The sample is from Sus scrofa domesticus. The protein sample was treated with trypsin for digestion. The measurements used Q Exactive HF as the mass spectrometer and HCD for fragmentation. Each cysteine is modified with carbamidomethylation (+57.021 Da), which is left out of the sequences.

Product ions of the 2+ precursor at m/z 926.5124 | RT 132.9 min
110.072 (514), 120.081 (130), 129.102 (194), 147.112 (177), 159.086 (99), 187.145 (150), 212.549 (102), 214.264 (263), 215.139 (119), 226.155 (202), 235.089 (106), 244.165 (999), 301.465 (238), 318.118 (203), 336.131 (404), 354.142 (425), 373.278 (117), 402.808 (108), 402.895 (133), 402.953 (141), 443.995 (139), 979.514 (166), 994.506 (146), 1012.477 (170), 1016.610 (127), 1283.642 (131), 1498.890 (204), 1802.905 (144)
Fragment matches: {"y1": 147.112, "y2": 244.165, "y14": 1498.890, "b3": 354.142, "b12": 1283.642, "y1-H2O": 129.102, "y2-H2O": 226.155, "b3-H2O": 336.131, "b9-H2O": 994.506, "internal LT-CO": 187.145, "internal LT": 215.139, "immonium H": 110.072, "immonium F": 120.081}
Possible identities:
- ESHPFLTTVVDGVLLPK, 90%
Modified residues: none
Elemental formula: C86H138N20O25
Calculated monoisotopic mass: 1851.0142 Da
Mass error: -2.1 ppm
Share of listed intensity explained: 63%
Observed mass: 1851.010 Da
Residues the ladder does not order: E1-H3, P4-G12, V13-L15